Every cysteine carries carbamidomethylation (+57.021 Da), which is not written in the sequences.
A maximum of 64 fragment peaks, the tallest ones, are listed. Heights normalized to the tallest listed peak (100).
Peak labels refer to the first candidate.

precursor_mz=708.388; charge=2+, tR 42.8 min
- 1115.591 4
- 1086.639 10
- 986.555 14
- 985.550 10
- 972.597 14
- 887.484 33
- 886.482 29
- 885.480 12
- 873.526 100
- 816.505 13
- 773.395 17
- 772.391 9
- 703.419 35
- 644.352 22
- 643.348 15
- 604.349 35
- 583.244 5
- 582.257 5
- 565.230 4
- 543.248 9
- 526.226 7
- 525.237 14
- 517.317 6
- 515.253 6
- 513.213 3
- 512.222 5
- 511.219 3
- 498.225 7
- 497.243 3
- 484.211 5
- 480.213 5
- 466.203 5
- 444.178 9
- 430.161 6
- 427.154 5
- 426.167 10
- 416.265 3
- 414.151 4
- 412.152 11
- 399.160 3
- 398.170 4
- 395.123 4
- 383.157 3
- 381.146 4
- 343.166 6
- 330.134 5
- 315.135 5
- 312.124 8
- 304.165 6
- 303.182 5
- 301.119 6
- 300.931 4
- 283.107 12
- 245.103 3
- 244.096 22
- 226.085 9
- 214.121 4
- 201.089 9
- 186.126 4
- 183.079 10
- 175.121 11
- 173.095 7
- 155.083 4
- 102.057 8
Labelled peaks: 102.057 -> a1; 173.095 -> a2; 175.121 -> y1; 183.079 -> b2-H2O; 186.126 -> NV-CO internal; 201.089 -> b2; 214.121 -> NV internal; 226.085 -> EN-H2O internal; 244.096 -> EN internal; 303.182 -> y2; 312.124 -> b3-H2O; 315.135 -> AEN internal; 330.134 -> b3; 343.166 -> ENV internal; 416.265 -> y3; 426.167 -> b4-H2O; 427.154 -> b4-NH3; 444.178 -> b4; 515.253 -> a5; 517.317 -> y4; 525.237 -> b5-H2O; 526.226 -> b5-NH3; 543.248 -> b5; 582.257 -> b6-H2O; 583.244 -> b6-NH3; 604.349 -> y5; 703.419 -> y6; 816.505 -> y7; 873.526 -> y8; 972.597 -> y9; 1086.639 -> y10
Peptide: EAENVGLVSTIQR
Est. probability: 99%
Alternative assignments: -
Calculated monoisotopic mass: 1414.7416 Da
Backbone bonds with an ion: 11 of 12
Measured neutral mass: 1414.761 Da
Residues the ladder does not order: E1-A2
Likely also present: EGNEVIEPLEER, charge 2, m/z 707.36; its peaks: 301.119 -> b3; 304.165 -> y2; 430.161 -> b4; 643.348 -> y5; 772.391 -> y6; 885.480 -> y7

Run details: Conditions of this sample: material: bacterial cells; medium: meat simulation medium; time: exponential growth phase. The digesting enzyme was trypsin. Peptides were fragmented with HCD and the spectra were recorded on Q Exactive HF-X.